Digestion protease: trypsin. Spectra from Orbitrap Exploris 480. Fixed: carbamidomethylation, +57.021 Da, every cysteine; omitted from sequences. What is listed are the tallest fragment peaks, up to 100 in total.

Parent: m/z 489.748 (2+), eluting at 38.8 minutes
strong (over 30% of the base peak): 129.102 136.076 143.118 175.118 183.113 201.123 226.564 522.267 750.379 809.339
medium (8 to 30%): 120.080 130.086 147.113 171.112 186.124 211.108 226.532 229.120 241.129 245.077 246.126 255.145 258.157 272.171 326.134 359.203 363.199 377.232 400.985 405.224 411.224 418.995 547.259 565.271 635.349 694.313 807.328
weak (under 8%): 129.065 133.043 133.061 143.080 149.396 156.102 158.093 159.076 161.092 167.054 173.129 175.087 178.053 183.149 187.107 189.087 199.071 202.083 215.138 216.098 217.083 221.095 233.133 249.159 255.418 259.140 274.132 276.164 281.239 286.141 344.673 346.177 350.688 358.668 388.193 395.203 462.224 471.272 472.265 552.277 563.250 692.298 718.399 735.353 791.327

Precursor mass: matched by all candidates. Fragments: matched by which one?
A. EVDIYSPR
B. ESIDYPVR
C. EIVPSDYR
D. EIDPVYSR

The answer is EVDIYSPR, option A.

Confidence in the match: confident, 99%
Marked peaks:
y1 175.118
y2 272.171
y3 359.203
y4 522.267
y5 635.349
y6 750.379
b2 229.120
y1-NH3 158.093
y2-NH3 255.145
b2-H2O 211.108
b3-H2O 326.134
a2 201.123
Imm-Y 136.076